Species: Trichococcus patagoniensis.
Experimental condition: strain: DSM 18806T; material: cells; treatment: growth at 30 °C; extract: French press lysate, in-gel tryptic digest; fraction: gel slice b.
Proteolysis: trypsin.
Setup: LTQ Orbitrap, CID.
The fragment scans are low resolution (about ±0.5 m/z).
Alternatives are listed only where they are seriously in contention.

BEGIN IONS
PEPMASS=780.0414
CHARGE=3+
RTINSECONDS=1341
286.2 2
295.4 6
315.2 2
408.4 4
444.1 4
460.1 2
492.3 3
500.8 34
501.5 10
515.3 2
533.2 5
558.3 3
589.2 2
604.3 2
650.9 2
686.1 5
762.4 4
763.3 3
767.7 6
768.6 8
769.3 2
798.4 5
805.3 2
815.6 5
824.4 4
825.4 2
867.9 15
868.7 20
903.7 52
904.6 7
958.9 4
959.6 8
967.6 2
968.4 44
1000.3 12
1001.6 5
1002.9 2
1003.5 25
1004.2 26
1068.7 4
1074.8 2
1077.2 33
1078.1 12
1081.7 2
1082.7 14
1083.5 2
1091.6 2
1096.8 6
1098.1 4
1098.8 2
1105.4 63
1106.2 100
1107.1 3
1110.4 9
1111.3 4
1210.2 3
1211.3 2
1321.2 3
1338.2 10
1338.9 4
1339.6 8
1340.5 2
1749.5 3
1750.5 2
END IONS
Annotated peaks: 460.1 (y3) | 589.2 (y4) | 1000.3 (y8) | 500.8 (y8++) | 558.3 (y9++) | 824.4 (y14++) | 867.9 (y15++) | 903.7 (y16++) | 1003.5 (y18++) | 1077.2 (y19++) | 1105.4 (y20++) | 533.2 (b5) | 604.3 (b6) | 805.3 (b8) | 968.4 (b9) | 1110.4 (b11) | 762.4 (b15++) | 1082.7 (b20++) | 798.4 (y6-NH3) | 958.9 (y17-H2O++) | 315.2 (b3-H2O) | 1111.3 (b11 iso1)
Best match: KGFAEASNYAAIDNAPEERER
Assignment confidence: almost certain
Competing matches: nothing close
Precursor mass error: +1.6 ppm | Explained intensity: 52% | Protein: Elongation factor Tu (tuf, A0A2T5IP87) | Location: 39-59 | Taxon: Trichococcus patagoniensis | Observed mass: 2337.102 Da